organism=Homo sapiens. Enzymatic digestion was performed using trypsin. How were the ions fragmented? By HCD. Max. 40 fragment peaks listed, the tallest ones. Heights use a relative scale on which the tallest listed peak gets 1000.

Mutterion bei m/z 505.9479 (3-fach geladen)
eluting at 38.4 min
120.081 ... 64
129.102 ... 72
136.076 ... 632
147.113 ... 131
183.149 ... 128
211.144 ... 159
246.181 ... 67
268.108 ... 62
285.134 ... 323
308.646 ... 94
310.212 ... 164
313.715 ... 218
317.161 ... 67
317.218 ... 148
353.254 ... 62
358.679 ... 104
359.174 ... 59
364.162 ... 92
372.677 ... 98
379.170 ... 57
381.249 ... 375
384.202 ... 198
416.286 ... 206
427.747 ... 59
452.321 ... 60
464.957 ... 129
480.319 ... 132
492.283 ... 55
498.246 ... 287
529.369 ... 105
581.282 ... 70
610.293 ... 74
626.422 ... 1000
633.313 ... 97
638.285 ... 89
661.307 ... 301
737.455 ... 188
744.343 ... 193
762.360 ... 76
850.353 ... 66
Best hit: FHVNYTQPLVAVK
Reliability: secure
Chemical formula: C72H110N18O18; Calculated mass: 1514.8245 Da; Error: -1.8 ppm; Protein: Sodium/potassium-transporting ATPase subunit beta-2 (ATP1B2, P14415); Residues: 235-247; Precursor neutral mass: 1514.822 Da; Residues whose order the peaks leave open: F1-H2
Fragment assignments:
120.08	imm. F
129.10	y(1)-H2O
136.08	imm. Y
147.11	y(1)
183.15	int(PL-CO)
211.14	int(PL)
246.18	y(2)
285.13	b(2)
310.21	int(PLV)
313.72	y(6) 2+
317.22	y(3)
372.68	b(6)-H2O 2+
381.25	int(PLVA)
384.20	b(3)
416.29	y(4)
480.32	int(PLVAV)
498.25	b(4)
529.37	y(5)
626.42	y(6)
633.31	a(5)
661.31	b(5)
737.46	y(7)-NH3
744.34	b(6)-H2O
762.36	b(6)